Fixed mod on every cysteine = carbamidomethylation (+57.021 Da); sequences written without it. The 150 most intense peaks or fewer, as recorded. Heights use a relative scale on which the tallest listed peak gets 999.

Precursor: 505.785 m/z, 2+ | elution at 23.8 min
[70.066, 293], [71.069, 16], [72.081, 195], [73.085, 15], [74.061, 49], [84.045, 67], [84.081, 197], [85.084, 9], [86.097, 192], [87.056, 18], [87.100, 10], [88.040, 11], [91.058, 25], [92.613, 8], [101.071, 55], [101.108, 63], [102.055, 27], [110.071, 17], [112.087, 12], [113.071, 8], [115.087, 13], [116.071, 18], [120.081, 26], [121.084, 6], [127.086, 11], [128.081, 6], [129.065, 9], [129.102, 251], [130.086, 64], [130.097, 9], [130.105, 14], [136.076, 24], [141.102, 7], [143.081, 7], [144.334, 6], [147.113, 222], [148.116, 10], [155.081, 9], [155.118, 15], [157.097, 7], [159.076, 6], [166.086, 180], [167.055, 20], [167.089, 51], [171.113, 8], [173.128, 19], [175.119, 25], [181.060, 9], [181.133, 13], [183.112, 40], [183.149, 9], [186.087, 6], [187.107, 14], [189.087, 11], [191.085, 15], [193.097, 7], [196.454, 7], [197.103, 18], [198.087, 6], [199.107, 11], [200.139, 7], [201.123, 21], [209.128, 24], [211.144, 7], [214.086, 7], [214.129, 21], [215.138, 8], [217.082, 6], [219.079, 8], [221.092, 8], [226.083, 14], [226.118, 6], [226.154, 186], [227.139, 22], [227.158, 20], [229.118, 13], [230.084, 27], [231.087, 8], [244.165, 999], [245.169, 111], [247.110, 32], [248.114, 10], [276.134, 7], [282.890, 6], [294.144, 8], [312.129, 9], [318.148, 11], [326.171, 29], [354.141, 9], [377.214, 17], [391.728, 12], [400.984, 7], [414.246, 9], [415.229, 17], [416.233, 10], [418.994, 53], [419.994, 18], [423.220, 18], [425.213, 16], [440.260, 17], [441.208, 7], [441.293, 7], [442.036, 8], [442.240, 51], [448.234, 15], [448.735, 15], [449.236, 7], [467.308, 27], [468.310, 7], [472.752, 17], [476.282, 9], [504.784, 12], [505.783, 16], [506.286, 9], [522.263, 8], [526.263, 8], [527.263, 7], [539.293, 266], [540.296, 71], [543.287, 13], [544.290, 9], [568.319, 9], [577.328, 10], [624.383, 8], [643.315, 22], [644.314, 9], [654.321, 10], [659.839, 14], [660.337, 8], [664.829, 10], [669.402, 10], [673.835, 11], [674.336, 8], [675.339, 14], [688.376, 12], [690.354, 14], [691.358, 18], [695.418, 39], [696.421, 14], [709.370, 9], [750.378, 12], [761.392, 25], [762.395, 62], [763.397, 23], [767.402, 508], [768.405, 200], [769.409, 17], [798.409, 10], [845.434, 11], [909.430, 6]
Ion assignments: [(147.113, "y1 +K"), (244.165, "y2 +P"), (391.728, "y7^2"), (229.118, "b2 +LD"), (442.240, "b4 +GR"), (539.293, "b5 +P"), (767.402, "b7 +ID"), (129.102, "y1-H2O"), (130.086, "y1-NH3"), (226.154, "y2-H2O"), (227.139, "y2-NH3"), (425.213, "b4-NH3"), (522.263, "b5-NH3"), (750.378, "b7-NH3"), (201.123, "a2"), (414.246, "a4"), (505.783, "precursor^2"), (183.149, "internal PI-CO"), (211.144, "internal PI"), (214.129, "internal GR"), (326.171, "internal PID"), (423.220, "internal PIDP"), (70.066, "imm P"), (84.081, "imm K-NH3"), (86.097, "imm L/I"), (88.040, "imm D"), (101.108, "imm K"), (112.087, "imm R-NH3"), (71.069, "imm P isotope"), (85.084, "imm K-NH3 isotope"), (87.100, "imm L/I isotope"), (130.105, "y1-H2O isotope"), (148.116, "y1 isotope"), (227.158, "y2-H2O isotope"), (245.169, "y2 isotope"), (506.286, "precursor^2 isotope"), (540.296, "b5 isotope"), (768.405, "b7 isotope"), (769.409, "b7 2nd isotope")]
Best hit: LDGRPIDPK [confident]
PTMs: none
Monoisotopic mass: 1009.5556 Da
Explained intensity: 66%
Bond coverage: 5 of 8

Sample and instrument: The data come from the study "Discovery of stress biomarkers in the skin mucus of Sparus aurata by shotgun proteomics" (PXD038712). The origin of the sample is Sparus aurata. Recorded for this sample: material: skin mucus; treatment: hypoxia. Digestion was done with trypsin. Source instrument: Q Exactive.